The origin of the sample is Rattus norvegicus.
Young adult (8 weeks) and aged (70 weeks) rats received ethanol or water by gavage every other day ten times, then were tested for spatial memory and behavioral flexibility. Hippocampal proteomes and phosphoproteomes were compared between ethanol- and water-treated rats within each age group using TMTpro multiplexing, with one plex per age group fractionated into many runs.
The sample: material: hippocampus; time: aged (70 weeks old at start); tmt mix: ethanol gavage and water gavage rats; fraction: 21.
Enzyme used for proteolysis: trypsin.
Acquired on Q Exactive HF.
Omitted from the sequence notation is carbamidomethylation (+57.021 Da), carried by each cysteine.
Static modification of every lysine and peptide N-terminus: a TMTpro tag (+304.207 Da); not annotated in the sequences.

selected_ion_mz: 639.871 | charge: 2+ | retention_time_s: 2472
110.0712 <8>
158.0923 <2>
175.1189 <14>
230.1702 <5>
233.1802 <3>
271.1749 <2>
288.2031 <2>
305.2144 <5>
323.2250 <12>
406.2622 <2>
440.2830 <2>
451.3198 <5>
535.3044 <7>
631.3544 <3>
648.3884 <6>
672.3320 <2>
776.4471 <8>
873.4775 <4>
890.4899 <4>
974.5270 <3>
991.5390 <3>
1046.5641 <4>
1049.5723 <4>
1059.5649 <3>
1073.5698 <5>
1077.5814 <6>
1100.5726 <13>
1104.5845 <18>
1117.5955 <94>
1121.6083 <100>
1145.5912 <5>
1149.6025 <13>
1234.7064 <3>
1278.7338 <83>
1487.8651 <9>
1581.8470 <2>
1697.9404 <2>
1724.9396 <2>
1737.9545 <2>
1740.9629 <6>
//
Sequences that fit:
#1 TELQNTLR: 0.90
PTMs: only the fixed ones | Monoisotopic mass: 1277.7264 Da | Matched intensity: 30% | Bond coverage: 7 of 7 | Species: Rattus norvegicus | Neutral mass: 1277.727 Da | Order not shown by the fragments: none
Fragment assignments: 175.12 -> y1, 288.20 -> y2, 631.35 -> y5, 873.48 -> y7, 406.26 -> b1, 535.30 -> b2, 648.39 -> b3, 776.45 -> b4, 890.49 -> b5, 991.54 -> b6, 158.09 -> y1-NH3, 271.17 -> y2-NH3, 1278.73 -> prec, 305.21 -> intact tag